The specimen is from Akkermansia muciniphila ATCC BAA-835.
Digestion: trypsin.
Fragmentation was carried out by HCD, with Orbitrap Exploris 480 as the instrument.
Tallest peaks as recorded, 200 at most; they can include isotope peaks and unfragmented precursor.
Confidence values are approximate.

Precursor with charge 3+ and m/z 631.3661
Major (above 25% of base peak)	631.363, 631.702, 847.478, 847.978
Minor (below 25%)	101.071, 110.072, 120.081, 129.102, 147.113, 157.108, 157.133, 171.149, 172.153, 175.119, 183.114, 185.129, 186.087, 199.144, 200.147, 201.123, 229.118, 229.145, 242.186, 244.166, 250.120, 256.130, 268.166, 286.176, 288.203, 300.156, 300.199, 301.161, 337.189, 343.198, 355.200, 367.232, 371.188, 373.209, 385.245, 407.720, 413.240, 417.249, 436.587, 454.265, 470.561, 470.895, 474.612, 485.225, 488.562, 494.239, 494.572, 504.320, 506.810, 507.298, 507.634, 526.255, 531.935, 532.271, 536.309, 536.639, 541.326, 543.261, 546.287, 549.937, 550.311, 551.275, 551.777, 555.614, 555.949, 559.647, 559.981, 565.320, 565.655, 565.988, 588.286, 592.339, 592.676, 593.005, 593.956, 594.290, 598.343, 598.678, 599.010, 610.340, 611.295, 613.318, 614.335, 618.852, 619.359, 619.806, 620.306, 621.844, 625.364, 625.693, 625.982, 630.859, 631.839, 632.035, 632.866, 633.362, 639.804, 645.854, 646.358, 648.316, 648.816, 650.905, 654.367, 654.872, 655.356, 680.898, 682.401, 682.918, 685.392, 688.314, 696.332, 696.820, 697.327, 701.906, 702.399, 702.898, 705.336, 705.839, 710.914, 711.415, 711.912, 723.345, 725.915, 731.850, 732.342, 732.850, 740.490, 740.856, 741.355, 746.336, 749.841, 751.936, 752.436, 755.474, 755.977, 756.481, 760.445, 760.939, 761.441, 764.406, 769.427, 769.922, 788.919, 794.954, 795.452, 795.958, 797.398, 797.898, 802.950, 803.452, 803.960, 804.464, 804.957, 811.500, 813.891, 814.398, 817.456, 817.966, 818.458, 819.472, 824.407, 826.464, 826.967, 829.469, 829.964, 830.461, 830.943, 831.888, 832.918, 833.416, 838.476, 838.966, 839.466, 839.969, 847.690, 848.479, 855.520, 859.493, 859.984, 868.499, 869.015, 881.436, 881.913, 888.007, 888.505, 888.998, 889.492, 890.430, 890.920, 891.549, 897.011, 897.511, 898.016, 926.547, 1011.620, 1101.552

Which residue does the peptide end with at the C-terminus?
Arginine, symbol R.

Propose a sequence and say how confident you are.
1. VVSSVLAHAGLRREELR	confident

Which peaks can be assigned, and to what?
110.072	H immonium
157.108	y1-H2O
157.133	int. LA-CO
171.149	a2
172.153	a2 M+1
175.119	y1
185.129	int. LA
199.144	b2
200.147	b2 M+1
268.166	b3-H2O
286.176	b3
288.203	y2
355.200	b4-H2O
373.209	b4
417.249	y3
454.265	b5-H2O
536.309	y14 3+
536.639	y14 3+ M+1
546.287	y4
565.320	y15 3+
565.655	y15 3+ M+1
565.988	y15 3+ M+2
598.343	y16 3+
598.678	y16 3+ M+1
599.010	y16 3+ M+2
610.340	y10-NH3 2+
618.852	y10 2+
619.359	y10 2+ M+1
625.364	prec-H2O 3+
625.693	prec-H2O 3+ M+1
631.363	prec 3+
631.702	prec 3+ M+1
632.035	prec 3+ M+2
645.854	y11-NH3 2+
646.358	y11-NH3 2+ M+1
654.367	y11 2+
654.872	y11 2+ M+1
701.906	y12-H2O 2+
710.914	y12 2+
711.415	y12 2+ M+1
711.912	y12 2+ M+2
751.936	y13-NH3 2+
752.436	y13-NH3 2+ M+1
760.445	y13 2+
794.954	y14-H2O 2+
795.452	y14-NH3 2+
795.958	y14-NH3 2+ M+1
802.950	b15 2+
803.452	b15 2+ M+1
803.960	y14 2+
804.464	y14 2+ M+1
838.476	y15-H2O 2+
838.966	y15-NH3 2+
839.466	y15-NH3 2+ M+1
839.969	y15-NH3 2+ M+2
847.478	y15 2+
847.978	y15 2+ M+1
848.479	y15 2+ M+2
859.493	b16 2+
888.007	y16-H2O 2+
888.505	y16-NH3 2+
888.998	y16-NH3 2+ M+1
889.492	y16-NH3 2+ M+2
897.011	y16 2+
897.511	y16 2+ M+1
898.016	y16 2+ M+2
Probable second peptide in the scan: LDALANGHGTEEAPRWR (3+, m/z 631.65): b2 229.118, b3 300.156, b4 413.240, y5 685.392, y9 1101.552